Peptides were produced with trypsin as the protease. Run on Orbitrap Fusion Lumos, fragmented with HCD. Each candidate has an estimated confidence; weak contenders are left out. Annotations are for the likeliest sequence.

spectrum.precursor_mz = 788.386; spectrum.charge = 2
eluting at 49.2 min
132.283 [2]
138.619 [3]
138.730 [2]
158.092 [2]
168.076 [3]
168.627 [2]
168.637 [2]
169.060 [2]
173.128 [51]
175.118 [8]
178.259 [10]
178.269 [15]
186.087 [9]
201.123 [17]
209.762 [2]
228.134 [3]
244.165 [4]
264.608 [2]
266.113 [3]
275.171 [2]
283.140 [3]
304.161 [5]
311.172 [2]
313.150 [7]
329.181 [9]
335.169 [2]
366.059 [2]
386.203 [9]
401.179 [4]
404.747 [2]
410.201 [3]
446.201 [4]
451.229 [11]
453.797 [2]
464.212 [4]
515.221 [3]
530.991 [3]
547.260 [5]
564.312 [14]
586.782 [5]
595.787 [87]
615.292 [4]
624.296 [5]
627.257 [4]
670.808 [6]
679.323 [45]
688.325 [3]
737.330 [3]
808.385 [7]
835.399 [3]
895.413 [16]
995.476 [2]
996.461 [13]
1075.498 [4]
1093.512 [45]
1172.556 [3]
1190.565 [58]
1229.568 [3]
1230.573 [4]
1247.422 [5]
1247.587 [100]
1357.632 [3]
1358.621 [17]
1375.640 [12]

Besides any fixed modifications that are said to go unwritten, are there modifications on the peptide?
No.

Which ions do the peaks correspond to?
[(175.118, "y1"), (304.161, "y2"), (451.229, "y3"), (564.312, "y4"), (808.385, "y6"), (895.413, "y7"), (996.461, "y8"), (1093.512, "y9"), (547.260, "y9(2+)"), (1190.565, "y10"), (595.787, "y10(2+)"), (1247.587, "y11"), (624.296, "y11(2+)"), (1375.640, "y12"), (688.325, "y12(2+)"), (201.123, "b2"), (329.181, "b3"), (386.203, "b4"), (158.092, "y1-NH3"), (1075.498, "y9-H2O"), (1172.556, "y10-H2O"), (586.782, "y10-H2O(2+)"), (1229.568, "y11-H2O"), (615.292, "y11-H2O(2+)"), (1357.632, "y12-H2O"), (1358.621, "y12-NH3"), (679.323, "y12-H2O(2+)"), (311.172, "b3-H2O"), (173.128, "a2"), (186.087, "internal QG"), (228.134, "internal VQ"), (283.140, "internal QGP"), (627.257, "internal PPTSED"), (1230.573, "y11-H2O isotope")]

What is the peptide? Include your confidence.
TVQGPPTSEDIFER (confidence 99%)